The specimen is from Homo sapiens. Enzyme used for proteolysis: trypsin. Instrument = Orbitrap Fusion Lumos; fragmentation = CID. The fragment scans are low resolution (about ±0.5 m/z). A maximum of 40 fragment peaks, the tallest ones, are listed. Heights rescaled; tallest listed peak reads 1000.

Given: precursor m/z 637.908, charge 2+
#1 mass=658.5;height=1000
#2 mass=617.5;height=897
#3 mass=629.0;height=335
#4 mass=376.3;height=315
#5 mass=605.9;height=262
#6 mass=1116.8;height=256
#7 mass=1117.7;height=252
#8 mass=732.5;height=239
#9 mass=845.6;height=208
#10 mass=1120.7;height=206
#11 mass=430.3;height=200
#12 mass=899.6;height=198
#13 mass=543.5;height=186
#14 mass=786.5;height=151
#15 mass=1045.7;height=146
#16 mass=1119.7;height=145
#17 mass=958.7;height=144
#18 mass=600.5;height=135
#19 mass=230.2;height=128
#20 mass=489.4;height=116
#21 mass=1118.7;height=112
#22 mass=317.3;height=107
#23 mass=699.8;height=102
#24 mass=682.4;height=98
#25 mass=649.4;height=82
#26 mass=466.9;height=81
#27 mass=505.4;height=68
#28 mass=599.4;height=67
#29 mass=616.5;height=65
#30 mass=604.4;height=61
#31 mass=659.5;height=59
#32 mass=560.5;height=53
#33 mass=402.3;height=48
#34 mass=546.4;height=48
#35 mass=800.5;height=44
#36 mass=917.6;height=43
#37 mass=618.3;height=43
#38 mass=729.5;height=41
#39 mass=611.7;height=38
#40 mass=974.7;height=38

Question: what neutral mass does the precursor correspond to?
Applying (m/z − 1.00728) × 2 yields 1273.801 Da.

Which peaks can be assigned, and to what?
376.3 y1 +K(tmt) | 489.4 y2 +L | 617.5 y3 +Q | 732.5 y4 +D | 845.6 y5 +L | 958.7 y6 +L | 317.3 b1 +(tmt)-S | 430.3 b2 +L | 543.5 b3 +L | 658.5 b4 +D | 786.5 b5 +Q | 899.6 b6 +L | 599.4 y3-H2O | 600.5 y3-NH3 | 402.3 a2 | 629.0 prec-H2O^2 | 618.3 y3 M+1 | 659.5 b4 M+1

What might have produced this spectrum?
- (tmt)-SLLDQLK(tmt) [firm, 99%]

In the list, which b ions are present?
b1, b2, b3, b4, b5 and b6.